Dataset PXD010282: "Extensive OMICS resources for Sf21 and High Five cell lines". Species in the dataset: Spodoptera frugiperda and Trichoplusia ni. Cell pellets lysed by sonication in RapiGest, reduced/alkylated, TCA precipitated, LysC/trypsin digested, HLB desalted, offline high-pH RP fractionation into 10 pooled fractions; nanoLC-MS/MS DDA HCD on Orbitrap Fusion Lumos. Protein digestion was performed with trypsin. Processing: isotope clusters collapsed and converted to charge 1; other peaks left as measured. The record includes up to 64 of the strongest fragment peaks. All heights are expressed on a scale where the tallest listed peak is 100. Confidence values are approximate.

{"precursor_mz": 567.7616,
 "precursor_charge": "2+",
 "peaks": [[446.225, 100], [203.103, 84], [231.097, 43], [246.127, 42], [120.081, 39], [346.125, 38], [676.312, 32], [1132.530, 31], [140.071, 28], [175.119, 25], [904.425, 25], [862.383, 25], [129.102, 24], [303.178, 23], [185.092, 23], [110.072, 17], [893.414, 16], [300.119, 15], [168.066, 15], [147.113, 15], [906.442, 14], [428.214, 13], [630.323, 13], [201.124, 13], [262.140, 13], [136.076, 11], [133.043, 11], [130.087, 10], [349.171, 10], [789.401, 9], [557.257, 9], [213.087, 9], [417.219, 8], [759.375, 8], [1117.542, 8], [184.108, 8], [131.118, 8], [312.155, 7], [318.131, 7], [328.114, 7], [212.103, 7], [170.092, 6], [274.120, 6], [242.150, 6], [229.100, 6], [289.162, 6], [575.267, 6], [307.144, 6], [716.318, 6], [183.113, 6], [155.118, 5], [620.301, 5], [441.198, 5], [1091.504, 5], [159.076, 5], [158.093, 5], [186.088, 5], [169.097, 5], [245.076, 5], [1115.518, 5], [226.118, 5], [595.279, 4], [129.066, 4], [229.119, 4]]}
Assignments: 147.113 = y1, 262.140 = y2, 349.171 = y3, 446.225 = y4, 575.267 = y5, 676.312 = y6, 789.401 = y7, 904.425 = y8, 231.097 = b2, 346.125 = b3, 129.102 = y1-H2O, 130.087 = y1-NH3, 428.214 = y4-H2O, 557.257 = y5-H2O, 213.087 = b2-H2O, 328.114 = b3-H2O, 441.198 = b4-H2O, 203.103 = a2, 318.131 = a3, 185.092 = PS internal, 201.124 = DI-CO internal, 229.119 = DI internal, 245.076 = ED internal, 300.119 = PSD internal
Peptide candidates:
1. TEDITEPSDK, probability 99%
Mods: none; Molecular formula: C46H75N11O22; Precursor error: -0.1 ppm; Bonds covered: 8 of 9; Measured neutral mass: 1133.509 Da; Order taken from the database: T1-E2